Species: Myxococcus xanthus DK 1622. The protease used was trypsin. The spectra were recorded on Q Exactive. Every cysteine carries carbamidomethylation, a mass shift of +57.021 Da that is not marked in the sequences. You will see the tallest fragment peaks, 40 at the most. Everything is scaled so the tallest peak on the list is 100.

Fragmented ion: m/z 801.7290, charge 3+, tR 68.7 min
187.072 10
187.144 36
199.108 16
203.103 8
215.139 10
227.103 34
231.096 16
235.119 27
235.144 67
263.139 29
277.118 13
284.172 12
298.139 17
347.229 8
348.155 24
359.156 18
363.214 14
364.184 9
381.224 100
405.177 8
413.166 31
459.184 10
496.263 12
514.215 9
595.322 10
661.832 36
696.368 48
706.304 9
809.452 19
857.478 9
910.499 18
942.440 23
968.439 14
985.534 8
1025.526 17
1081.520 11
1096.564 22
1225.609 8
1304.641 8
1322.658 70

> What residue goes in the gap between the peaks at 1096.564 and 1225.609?
With a residue mass of 129.043, glutamate (E) matches the gap of 129.045.

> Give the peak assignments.
y2 +HK: 284.172
y3 +P: 381.224
y5 +VD: 595.322
y6 +T: 696.368
y7 +I: 809.452
y8 +T: 910.499
y9 +D: 1025.526
y10 +A: 1096.564
y11 +E: 1225.609
y12 +P: 1322.658
y12^2+: 661.832
b2 +YV: 263.139
b3 +T: 364.184
b8: 968.439
b9 +L: 1081.520
y3-H2O: 363.214
y12-H2O: 1304.641
a2: 235.144
int. AD: 187.072
int. TI-CO: 187.144
int. PE-CO: 199.108
int. TE-CO: 203.103
int. TI: 215.139
int. PE: 227.103
int. TE: 231.096
int. PH: 235.119
int. FE: 277.118
int. PEA: 298.139
int. FEA: 348.155
int. TEQ: 359.156
int. EQF: 405.177
int. PEAD: 413.166
int. PEADT: 514.215

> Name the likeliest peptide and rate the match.
YVTEQFEALPEADTITVDPHK
Estimated confidence: 0.99

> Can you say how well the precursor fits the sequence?
With a calculated m/z of 801.7287, the error comes to +0.4 ppm.

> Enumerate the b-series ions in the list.
b2, b3, b8 and b9.

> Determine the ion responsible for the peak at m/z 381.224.
m/z 381.224 is y3: the last 3 residues (PHK), charge 1+.